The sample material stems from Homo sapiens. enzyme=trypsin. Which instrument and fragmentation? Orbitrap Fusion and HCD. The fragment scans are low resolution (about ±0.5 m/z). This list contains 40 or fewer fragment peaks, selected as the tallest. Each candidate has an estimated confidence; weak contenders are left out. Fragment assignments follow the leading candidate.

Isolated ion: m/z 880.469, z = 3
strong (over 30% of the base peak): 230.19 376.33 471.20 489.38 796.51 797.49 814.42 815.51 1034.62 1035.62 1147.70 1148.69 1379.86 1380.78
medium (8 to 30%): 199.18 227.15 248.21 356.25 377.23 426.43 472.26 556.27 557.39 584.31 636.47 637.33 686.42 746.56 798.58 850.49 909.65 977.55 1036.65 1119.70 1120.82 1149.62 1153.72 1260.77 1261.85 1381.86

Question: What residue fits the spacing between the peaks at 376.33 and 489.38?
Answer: The gap amounts to 113.05; the matching residue is leucine or isoleucine (L/I) at residue mass 113.08.

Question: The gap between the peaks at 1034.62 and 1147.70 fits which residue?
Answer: Observed 113.08, residue mass 113.08, matched to leucine or isoleucine (L/I).

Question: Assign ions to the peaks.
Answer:
* 376.33 = y1
* 489.38 = y2
* 636.47 = y3
* 796.51 = y4
* 909.65 = y5
* 1153.72 = y7
* 1379.86 = y9
* 426.43 = b2
* 557.39 = b3
* 686.42 = b4
* 814.42 = b5
* 1034.62 = b7
* 1147.70 = b8
* 1260.77 = b9
* 1119.70 = a8
* 977.55 = b6 or y14²⁺
* 377.23 = y1 isotope
* 637.33 = y3 isotope
* 797.49 = y4 isotope
* 815.51 = b5 isotope
* 1035.62 = b7 isotope
* 1148.69 = b8 isotope

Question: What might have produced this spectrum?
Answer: (tmt)-PVMEQYGLIPEEDIC(cam)FIK(tmt) (prob. 0.99)